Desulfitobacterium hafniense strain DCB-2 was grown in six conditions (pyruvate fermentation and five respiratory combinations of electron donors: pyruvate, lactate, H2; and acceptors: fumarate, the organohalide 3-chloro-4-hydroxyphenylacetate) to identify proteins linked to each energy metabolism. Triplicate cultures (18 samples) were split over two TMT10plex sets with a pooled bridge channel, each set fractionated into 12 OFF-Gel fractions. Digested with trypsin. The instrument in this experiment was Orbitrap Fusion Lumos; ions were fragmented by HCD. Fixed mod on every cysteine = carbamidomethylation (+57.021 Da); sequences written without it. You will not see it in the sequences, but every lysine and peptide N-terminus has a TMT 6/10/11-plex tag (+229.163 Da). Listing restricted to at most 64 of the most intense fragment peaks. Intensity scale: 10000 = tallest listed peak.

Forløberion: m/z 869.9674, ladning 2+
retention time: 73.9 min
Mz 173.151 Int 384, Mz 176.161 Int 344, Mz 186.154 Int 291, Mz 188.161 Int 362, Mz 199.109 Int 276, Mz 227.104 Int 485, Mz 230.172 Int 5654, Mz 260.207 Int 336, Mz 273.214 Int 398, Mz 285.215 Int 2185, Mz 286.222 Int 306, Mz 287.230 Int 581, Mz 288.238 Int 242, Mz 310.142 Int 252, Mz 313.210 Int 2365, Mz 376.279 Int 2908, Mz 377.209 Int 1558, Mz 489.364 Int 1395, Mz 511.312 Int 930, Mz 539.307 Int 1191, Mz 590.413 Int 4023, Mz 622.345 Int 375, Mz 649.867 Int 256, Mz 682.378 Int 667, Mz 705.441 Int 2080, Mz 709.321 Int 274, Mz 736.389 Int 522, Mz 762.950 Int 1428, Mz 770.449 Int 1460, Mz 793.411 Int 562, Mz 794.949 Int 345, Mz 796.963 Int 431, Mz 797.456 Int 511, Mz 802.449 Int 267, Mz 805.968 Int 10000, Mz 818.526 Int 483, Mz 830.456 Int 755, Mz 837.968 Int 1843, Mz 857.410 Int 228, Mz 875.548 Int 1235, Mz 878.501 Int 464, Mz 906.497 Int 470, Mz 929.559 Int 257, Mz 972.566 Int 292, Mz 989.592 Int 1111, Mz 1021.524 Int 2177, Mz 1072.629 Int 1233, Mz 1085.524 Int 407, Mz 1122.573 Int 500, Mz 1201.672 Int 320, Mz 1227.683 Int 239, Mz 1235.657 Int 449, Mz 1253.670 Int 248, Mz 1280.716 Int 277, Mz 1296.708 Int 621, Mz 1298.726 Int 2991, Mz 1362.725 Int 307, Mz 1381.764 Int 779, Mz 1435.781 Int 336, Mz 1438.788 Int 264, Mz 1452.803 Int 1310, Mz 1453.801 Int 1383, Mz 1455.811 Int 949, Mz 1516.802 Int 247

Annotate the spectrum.
376.279	y1+ +K
489.364	y2+ +L
590.413	y3+ +T
705.441	y4+ +D
818.526	y5+ +I
875.548	y6+ +G
989.592	y7+ +N
1362.725	y10+ +PEM[+15.9949]
377.209	b1+ +M[+15.9949]
972.566	y7-NH3+
1072.629	y8-CH4SO+
1201.672	y9-CH4SO+
1298.726	y10-CH4SO+
539.307	b3-CH4SO+
857.410	b6-CH4SO+
1085.524	b8-CH4SO+
837.968	prec-CH4SO++
230.172	intact tag

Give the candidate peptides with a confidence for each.
M[+15.9949]PEM[+15.9949]NGIDTLK (very strong)

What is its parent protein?
Stage 0 sporulation protein A homolog (Dhaf_4841, B8FZ84), residues 55 to 65.